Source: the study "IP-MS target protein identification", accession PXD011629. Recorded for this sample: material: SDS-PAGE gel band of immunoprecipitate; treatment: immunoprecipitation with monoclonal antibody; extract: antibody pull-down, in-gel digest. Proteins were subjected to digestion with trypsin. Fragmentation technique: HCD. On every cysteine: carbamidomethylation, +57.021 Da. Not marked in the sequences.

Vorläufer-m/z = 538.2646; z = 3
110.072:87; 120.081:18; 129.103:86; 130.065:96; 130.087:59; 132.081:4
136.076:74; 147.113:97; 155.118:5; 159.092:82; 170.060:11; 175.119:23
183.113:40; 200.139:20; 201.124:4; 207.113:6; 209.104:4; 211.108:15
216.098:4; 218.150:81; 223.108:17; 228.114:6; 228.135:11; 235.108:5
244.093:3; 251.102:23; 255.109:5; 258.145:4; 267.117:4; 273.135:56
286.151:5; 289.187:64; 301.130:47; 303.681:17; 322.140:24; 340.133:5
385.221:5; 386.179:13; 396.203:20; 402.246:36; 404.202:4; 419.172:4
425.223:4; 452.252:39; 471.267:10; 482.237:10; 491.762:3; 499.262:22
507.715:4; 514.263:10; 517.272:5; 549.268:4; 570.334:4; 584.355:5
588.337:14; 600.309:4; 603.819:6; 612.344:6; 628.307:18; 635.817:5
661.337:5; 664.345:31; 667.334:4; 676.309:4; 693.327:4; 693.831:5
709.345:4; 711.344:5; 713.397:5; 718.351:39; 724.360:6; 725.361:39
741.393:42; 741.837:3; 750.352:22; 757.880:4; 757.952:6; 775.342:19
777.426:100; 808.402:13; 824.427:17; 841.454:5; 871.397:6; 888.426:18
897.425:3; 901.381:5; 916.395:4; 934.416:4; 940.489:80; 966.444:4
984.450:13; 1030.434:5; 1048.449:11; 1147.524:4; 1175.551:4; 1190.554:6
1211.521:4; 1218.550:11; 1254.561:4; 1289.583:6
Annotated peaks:
147.113,y1
129.103,y1-H2O
159.092,Imm-W
218.150,y2
136.076,Imm-Y
289.187,y3
130.087,y1-NH3
741.393,b6
718.351,y12-CH4SO(2+)
452.252,y4
725.361,y6
322.140,int SYA
499.262,b4
750.352,y12(2+)
200.139,a2
888.426,b7
824.427,b7-CH4SO
211.108,b2-NH3
808.402,y7-CH4SO
386.179,int NDR
228.135,b2
482.237,b4-NH3
514.263,int DRIE
471.267,a4
724.360,b6-NH3
603.819,y10-CH4SO(2+)
871.397,b7-NH3
612.344,b5
693.831,y11(2+)+i
713.397,a6
584.355,a5
385.221,int DRI
635.817,y10(2+)
693.327,y11(2+)
201.124,y2-NH3
741.837,y12-NH3(2+)
Peptide candidates: {"LNDRIEM[Oxidation]WSYAAK": "very high"}
Modifications: oxidation on M7; Chemical formula: C71H109N19O22S; Monoisotopic mass: 1611.7715 Da; Precursor error: +0.3 ppm; Matched intensity: 50%; Bond coverage: 11 of 12; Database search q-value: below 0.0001; From protein: Golgi apparatus protein 1 (GLG1, Q92896); Position in protein: 1112-1124; Measured neutral mass: 1611.772 Da; Order taken from the database: W8-S9